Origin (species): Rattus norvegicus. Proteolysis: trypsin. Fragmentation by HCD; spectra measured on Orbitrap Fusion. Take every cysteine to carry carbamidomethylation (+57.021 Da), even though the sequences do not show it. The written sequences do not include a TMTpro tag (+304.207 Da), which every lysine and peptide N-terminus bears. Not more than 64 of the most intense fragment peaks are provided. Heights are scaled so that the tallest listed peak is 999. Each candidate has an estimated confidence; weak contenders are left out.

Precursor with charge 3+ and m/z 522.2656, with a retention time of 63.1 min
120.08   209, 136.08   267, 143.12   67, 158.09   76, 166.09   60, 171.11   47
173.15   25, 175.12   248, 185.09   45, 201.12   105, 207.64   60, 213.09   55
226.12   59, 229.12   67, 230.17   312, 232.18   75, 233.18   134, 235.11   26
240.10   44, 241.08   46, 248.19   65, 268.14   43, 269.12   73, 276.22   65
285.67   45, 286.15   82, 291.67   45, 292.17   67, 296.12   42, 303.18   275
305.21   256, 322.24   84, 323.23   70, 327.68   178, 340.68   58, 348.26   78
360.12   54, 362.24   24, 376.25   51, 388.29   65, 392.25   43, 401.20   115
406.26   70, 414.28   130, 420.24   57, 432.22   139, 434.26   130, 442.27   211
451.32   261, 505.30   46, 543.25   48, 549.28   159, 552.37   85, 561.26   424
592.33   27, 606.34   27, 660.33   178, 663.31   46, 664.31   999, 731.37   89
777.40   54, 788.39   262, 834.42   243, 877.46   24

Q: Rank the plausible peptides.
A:
- EDDLGAVEEQR - 99%

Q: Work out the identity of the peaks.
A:
int. LG-CO: 143.12
y1-NH3+: 158.09
int. LG: 171.11
y1+: 175.12
int. DL-CO: 201.12
int. DL: 229.12
y2-NH3+: 286.15
y2+: 303.18
tag ion: 305.21
a1+: 406.26
y3+: 432.22
b1+: 434.26
y4-H2O+: 543.25
b2+: 549.28
y4+: 561.26
y5+: 660.33
b3+: 664.31
y6+: 731.37
b4+: 777.40
y7+: 788.39
b5+: 834.42

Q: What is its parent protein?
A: Oxysterol-binding protein (Osbpl11, A6IRL8), residues 365 to 375.

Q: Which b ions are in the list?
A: b1, b2, b3, b4 and b5.

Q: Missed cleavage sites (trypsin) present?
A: There are none.